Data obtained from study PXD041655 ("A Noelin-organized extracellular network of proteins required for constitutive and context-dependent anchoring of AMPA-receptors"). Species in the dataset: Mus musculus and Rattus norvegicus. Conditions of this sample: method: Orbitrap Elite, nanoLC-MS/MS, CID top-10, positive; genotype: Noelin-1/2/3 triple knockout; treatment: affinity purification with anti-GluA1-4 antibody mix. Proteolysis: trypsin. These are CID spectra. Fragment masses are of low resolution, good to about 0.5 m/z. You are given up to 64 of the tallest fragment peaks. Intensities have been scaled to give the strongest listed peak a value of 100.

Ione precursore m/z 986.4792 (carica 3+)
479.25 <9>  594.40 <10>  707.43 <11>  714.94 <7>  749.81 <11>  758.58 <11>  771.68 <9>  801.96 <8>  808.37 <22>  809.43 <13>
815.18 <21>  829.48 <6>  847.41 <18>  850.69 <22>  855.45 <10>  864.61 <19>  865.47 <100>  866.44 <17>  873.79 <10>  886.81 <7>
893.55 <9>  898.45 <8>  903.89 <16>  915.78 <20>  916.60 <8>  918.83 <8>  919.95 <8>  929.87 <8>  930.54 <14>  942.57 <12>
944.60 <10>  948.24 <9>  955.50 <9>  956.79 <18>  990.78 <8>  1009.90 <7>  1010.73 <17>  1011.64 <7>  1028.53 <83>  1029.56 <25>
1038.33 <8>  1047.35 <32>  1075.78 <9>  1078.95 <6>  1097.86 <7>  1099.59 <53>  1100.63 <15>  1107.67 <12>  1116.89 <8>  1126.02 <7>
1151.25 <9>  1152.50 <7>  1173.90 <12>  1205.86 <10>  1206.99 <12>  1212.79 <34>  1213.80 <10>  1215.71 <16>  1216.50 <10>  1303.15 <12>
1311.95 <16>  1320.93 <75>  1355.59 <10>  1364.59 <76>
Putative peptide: MVSPIESAEDLSKQTEIAYGTLDSGSTK (99%)
Elemental formula: C125H205N31O49S; Calculated monoisotopic mass: 2956.4223 Da; Mass error: -2.2 ppm; Cleavages seen: 16 of 27; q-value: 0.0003; Neutral mass: 2956.416 Da
Fragment annotation:
| m/z | ion |
|---|---|
| 479.25 | y5 |
| 594.40 | y6 |
| 707.43 | y7 |
| 808.37 | y8 |
| 865.47 | y9 |
| 1028.53 | y10 |
| 1099.59 | y11 |
| 1212.79 | y12 |
| 893.55 | y17++ |
| 1107.67 | y21++ |
| 1151.25 | y22++ |
| 1215.71 | y23++ |
| 1320.93 | y25++ |
| 1364.59 | y26++ |
| 944.60 | b9 |
| 758.58 | b14++ |
| 873.79 | b16++ |
| 929.87 | b17++ |
| 1047.35 | b19++ |
| 1075.78 | b20++ |
| 1126.02 | b21++ |
| 847.41 | y9-H2O |
| 864.61 | b16-H2O++ |
| 1303.15 | b25-H2O++ |
| 809.43 | y8 M+1 |
| 866.44 | y9 M+1 |
| 1029.56 | y10 M+1 |
| 1100.63 | y11 M+1 |
| 1213.80 | y12 M+1 |